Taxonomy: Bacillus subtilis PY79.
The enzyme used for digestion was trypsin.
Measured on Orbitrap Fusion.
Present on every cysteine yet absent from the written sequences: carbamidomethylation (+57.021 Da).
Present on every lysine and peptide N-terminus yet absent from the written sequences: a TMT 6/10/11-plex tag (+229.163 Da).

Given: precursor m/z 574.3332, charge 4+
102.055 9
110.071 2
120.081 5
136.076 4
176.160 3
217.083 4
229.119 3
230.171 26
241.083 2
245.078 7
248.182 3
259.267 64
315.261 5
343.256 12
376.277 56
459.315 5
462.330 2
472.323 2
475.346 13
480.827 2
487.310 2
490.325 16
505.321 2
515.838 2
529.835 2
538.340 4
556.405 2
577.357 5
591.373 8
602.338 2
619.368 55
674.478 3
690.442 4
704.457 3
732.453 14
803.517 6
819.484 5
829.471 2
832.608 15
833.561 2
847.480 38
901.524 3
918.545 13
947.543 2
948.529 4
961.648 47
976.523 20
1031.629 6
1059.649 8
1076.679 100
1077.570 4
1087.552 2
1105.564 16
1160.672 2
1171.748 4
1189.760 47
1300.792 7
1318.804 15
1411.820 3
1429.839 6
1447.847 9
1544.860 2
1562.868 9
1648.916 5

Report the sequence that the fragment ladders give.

With a charge of 4+, the precursor at m/z 574.3332 amounts to 2293.304 Da as a neutral molecule.

y series, C-terminal end first, starting from the mass of water plus a proton (19.018):
y1 376.277: +357.259 = K(+229.16)
y2 475.346: +99.069 = V
y3 832.608: +357.262 = K(+229.16)
y4 961.648: +129.040 = E
y5 1076.679: +115.031 = maybe D
y6 1189.760: +113.081 = L/I
y7 1318.804: +129.044 = E
y8 1447.847: +129.043 = E
y9 1562.868: +115.021 = D
The last y ion falls 731.44 short of MH+, which corresponds to an unassigned stretch

Starting from a proton (1.007), the b series reads from the N-terminus:
b1 343.256: +342.249 = L/I with the terminal +229.16
b2 490.325: +147.069 = F
b3 619.368: +129.043 = E
b4 732.453: +113.085 = L/I
b5 847.480: +115.027 = D
b6 976.523: +129.043 = E
b7 1105.564: +129.041 = E

So far the sequence reads LFELDEEL(115.031 Da)EKVK, with masses in place of the unread parts. L is written for L/I.

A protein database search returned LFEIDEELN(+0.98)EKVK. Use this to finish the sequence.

The gap of 115.031 is N(+0.98), calculated 115.027.
Whole peptide: calculated 2293.303 Da, measured 2293.304.

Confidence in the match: confident, 98%
Annotated peaks: 1076.679 y5+; 376.277 y1+; 619.368 b3+; 1189.760 y6+; 961.648 y4+; 847.480 b5+; 230.171 tag ion; 976.523 b6+; 1105.564 b7+; 490.325 b2+; 832.608 y3+; 1318.804 y7+; 732.453 b4+; 475.346 y2+; 343.256 b1+; 102.055 imm(E); 1447.847 y8+; 1562.868 y9+; 591.373 a3+; 1059.649 y5-NH3+; 245.078 internal DE; 1300.792 y7-H2O+; 1429.839 y8-H2O+; 819.484 a5+; 120.081 imm(F); 315.261 a1+; 459.315 internal EK-CO; 948.529 a6+; 1171.748 y6-H2O+; 217.083 internal DE-CO; 1077.570 a7+; 704.457 a4+; 229.119 internal ID; 602.338 y11+++; 829.471 b5-H2O+; 472.323 y4-H2O++; 1087.552 b7-H2O+; 487.310 internal EK; 529.835 y5-H2O++; 1544.860 y9-H2O+; 462.330 a2+